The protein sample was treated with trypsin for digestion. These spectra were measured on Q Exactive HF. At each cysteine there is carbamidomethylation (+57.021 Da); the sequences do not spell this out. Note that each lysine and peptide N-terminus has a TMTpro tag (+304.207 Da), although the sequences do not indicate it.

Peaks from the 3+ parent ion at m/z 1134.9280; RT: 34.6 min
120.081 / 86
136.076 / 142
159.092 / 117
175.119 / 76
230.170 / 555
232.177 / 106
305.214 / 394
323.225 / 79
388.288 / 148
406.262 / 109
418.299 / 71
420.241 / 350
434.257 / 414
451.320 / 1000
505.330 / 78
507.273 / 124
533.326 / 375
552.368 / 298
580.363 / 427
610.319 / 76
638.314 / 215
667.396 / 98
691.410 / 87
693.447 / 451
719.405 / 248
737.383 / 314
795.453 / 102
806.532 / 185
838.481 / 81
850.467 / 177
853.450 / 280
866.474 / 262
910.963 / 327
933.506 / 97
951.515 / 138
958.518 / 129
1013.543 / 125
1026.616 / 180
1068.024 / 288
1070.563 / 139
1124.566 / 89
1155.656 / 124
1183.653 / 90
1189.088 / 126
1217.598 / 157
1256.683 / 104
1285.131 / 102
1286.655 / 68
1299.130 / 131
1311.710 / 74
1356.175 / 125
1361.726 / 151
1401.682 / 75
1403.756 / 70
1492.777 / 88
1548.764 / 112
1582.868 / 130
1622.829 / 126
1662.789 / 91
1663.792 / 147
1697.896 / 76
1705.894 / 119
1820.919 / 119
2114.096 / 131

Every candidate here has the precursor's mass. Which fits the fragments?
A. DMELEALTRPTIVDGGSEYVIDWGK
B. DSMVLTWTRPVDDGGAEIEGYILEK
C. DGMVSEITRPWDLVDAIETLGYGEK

Option: B; peptide: DSMVLTWTRPVDDGGAEIEGYILEK. Count of matched b and y ions: 2 for A, 23 for B and 3 for C.

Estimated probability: 99%
Fragment ions:
- y1, 451.320
- y2, 580.363
- y3, 693.447
- y4, 806.532
- y6, 1026.616
- y7, 1155.656
- y12, 1582.868
- y13, 1697.896
- b1, 420.241
- b2, 507.273
- b3, 638.314
- b4, 737.383
- b5, 850.467
- b6, 951.515
- b12, 1705.894
- b12²⁺, 853.450
- b13, 1820.919
- b13²⁺, 910.963
- b17²⁺, 1068.024
- b18²⁺, 1124.566
- b19²⁺, 1189.088
- b20²⁺, 1217.598
- b21²⁺, 1299.130
- b6-H2O, 933.506
- a3, 610.319
- imm(Y), 136.076
- imm(W), 159.092
- tag ion, 305.214
Probably mixed in: EVWFFGLQYQDTK/2 at m/z 1135.11, with b2 533.326, y2 552.368, y3 667.396, b3 719.405, y4 795.453, b4 866.474, y5 958.518, b5 1013.543, b6 1070.563, b7 1183.653, y8 1256.683, b8 1311.710, y9 1403.756